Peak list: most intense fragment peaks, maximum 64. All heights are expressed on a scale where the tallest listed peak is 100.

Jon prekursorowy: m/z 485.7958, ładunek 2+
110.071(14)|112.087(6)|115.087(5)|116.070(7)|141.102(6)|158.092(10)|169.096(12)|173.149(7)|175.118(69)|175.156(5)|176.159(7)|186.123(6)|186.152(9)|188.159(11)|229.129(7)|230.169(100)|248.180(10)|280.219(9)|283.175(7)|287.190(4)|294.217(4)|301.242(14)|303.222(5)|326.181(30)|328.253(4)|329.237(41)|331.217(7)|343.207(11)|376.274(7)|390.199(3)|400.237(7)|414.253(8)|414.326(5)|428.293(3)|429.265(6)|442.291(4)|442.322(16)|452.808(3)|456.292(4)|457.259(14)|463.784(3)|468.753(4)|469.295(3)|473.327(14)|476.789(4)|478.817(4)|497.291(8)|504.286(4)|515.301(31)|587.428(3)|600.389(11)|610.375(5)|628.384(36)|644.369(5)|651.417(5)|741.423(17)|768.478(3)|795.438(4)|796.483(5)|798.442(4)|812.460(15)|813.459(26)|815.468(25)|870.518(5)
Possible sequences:
  (+229.16)-PSTLPAR, probability 0.65
  none of these, probability 0.35
Precursor neutral mass: 969.577 Da
Assigned peaks:
m/z 175.118: y1
m/z 343.207: y3
m/z 456.292: y4
m/z 644.369: y6
m/z 414.253: b2
m/z 515.301: b3
m/z 628.384: b4
m/z 158.092: y1-17
m/z 229.129: y2-17
m/z 326.181: y3-17
m/z 497.291: b3-18
m/z 610.375: b4-18
m/z 600.389: a4
m/z 476.789: precursor-18^2
m/z 112.087: imm(R-17)
m/z 230.169: cleaved tag

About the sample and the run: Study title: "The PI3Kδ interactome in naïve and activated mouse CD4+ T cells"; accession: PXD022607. The sample comes from Mus musculus. Affinity purification of biotin-tagged PI3K p110δ from primary mouse CD4+ T cells, compared with control purifications from BirA-only mice, identifies the p110δ interactome. Purifications from unstimulated and TCR-stimulated cells were compared, and the interactome of naïve CD4+ T cells was compared with that of IL-2-expanded T cell blasts. Three independent experiments were TMT10plex-labelled and pooled. Conditions of this sample: material: CD4+ T cell blasts; extract: streptavidin affinity purification; mixed: p110δ-AviTag vs control pull-down, unstimulated vs TCR-stimulated. Enzyme used for proteolysis: trypsin. Instrument: Q Exactive Plus; fragmentation: HCD.